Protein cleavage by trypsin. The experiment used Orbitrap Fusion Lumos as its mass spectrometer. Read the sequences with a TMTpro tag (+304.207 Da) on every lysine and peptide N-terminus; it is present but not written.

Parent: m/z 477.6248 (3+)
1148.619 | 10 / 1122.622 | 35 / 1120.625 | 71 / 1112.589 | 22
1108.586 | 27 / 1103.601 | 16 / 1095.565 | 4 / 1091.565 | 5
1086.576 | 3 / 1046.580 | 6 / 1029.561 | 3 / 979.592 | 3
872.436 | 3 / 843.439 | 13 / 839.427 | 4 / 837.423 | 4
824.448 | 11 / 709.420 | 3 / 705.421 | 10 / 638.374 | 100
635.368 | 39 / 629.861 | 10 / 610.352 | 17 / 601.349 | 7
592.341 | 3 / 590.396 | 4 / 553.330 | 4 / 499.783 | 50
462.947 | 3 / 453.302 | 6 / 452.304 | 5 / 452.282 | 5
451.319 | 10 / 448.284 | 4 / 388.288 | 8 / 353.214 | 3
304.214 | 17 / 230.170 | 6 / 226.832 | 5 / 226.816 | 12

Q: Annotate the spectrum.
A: 451.319 y1 +K; 304.214 y2^2 +R; 979.592 y6; 452.282 b1 +F; 553.330 b2 +T; 610.352 b3 +G; 709.420 b4 +V; 824.448 b5 +D; 590.396 y2-NH3; 705.421 y3-NH3; 353.214 y3-NH3^2; 592.341 b3-H2O

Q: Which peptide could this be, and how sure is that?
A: FTGVDRK - 99%

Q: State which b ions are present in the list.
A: b1, b2, b3, b4 and b5.

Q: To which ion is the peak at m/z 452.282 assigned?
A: m/z: 452.282 | Ion: b1 | Description: the first residue (F), charge 1+

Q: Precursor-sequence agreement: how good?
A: Error in ppm: -0.9 (calculated m/z 477.6252).

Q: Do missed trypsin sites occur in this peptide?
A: The count is 1, after R6.